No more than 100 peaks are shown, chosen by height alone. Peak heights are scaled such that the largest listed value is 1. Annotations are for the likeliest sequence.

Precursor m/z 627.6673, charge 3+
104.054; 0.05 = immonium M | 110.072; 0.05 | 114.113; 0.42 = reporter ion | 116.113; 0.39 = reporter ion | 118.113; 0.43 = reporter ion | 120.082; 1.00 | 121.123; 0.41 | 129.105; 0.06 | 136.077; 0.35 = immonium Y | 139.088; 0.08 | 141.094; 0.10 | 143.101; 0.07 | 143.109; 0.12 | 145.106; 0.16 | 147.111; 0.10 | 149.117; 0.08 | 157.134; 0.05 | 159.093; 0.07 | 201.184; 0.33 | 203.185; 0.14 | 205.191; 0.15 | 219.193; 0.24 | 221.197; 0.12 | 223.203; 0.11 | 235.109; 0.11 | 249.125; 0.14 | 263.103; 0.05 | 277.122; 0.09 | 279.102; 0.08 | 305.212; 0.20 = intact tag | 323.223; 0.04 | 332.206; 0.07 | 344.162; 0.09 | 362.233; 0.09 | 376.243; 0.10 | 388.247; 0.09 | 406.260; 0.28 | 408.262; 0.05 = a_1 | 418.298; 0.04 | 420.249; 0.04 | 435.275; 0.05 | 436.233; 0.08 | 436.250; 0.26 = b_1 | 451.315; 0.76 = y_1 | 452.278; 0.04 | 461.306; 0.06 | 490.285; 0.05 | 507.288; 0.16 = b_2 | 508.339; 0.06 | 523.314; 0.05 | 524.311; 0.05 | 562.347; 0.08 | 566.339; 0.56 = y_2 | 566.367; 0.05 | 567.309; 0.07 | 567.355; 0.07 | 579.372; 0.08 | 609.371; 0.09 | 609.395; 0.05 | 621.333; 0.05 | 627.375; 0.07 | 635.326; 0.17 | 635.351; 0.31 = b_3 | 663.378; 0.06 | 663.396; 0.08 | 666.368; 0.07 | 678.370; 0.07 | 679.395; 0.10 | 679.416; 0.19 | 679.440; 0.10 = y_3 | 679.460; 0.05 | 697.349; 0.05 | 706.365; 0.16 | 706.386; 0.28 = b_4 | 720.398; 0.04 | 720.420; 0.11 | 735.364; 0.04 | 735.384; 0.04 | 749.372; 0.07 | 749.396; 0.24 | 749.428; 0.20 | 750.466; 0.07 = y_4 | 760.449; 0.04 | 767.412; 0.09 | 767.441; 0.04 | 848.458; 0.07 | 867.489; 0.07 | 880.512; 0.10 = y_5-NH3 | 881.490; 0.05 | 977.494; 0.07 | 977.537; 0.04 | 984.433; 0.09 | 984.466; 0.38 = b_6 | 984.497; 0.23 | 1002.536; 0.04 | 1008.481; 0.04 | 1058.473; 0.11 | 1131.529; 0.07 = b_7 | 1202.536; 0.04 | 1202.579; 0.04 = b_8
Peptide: [iTRAQ8plex]-MAQAYDFALDK[iTRAQ8plex]
Certainty: 99%
Formula: C71[13C]14H133N19[15N]2O24S
Explained intensity: 37%
From protein: Suppressor of forked domain-containing protein (CSTF3, A0ABI7XPK1)
Location: 58-68
Protein's organism: Felis catus
Measured neutral mass: 1879.980 Da
Order not fixed by the main ion series: Y5-D6

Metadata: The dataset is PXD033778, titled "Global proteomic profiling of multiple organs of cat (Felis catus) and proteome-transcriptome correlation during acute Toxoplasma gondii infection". The sample was obtained from Felis catus. Protease for the digest: trypsin. The peptides were measured on TripleTOF 5600.